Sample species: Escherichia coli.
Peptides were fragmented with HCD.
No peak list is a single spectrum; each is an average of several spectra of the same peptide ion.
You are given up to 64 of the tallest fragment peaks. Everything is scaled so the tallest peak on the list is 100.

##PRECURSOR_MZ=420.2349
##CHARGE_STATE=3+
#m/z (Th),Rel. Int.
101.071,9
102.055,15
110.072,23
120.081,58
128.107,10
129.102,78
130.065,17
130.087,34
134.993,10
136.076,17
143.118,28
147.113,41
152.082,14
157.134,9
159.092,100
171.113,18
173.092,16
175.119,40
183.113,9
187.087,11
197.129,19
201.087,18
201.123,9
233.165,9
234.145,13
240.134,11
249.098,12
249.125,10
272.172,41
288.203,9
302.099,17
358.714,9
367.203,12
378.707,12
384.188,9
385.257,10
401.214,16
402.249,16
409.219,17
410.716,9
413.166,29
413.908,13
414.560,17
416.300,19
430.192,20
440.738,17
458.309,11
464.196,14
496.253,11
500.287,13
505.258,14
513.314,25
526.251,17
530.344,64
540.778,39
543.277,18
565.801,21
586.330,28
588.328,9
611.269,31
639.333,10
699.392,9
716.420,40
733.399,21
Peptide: KADDIWNLRK
Chance of being right: 99%
Lower-ranked matches: none
Modified residues: none; Calculated mass: 1257.6830 Da; Share of listed intensity explained: 42%; Backbone bonds with an ion: 6 of 9; Order not shown by the fragments: A2-D4, L8-R9
Peaks accounted for:
mz,ion
129.10,y1-H2O
130.09,y1-NH3
147.11,y1
159.09,W immonium
183.11,b2-NH3
302.10,int ADD
358.71,y5++
413.17,b4-NH3
414.56,p-NH3+++
416.30,y3
430.19,b4
513.31,y4-NH3
526.25,b5-NH3
530.34,y4
543.28,b5
565.80,y9++
699.39,y5-NH3
716.42,y5